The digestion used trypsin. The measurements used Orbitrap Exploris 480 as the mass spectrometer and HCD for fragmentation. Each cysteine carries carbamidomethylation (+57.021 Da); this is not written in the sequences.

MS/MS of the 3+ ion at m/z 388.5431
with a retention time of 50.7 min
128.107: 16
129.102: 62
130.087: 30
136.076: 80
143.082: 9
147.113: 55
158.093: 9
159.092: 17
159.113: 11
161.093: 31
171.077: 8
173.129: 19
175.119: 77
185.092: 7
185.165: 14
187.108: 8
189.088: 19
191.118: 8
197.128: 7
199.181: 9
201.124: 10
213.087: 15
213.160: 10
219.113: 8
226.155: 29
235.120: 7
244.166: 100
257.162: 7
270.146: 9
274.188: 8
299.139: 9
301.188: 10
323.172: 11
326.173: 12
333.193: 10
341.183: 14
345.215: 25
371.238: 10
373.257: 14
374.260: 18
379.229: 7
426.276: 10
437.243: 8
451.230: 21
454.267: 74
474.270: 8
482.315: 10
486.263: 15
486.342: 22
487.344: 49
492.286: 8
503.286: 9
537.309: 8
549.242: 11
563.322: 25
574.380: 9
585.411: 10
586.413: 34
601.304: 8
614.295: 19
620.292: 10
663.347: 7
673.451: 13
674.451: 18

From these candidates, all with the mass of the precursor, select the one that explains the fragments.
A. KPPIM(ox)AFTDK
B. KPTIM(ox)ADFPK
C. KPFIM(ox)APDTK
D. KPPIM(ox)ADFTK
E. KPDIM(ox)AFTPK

Pick E, KPDIM(ox)AFTPK. Counting the matched b and y ions gives 2 for A, 3 for B, 2 for C, 2 for D and 9 for E.

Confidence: confident
Explained peaks: 147.113 [y1 +K], 244.166 [y2 +P], 345.215 [y3 +T], 492.286 [y4 +F], 563.322 [y5 +A], 226.155 [b2 +KP], 341.183 [b3 +D], 454.267 [b4 +I], 601.304 [b5 +M(ox)], 129.102 [y1-18], 130.087 [y1-17], 474.270 [y4-18], 323.172 [b3-18], 437.243 [b4-17], 537.309 [b5-64], 426.276 [a4], 326.173 [int(PDI)]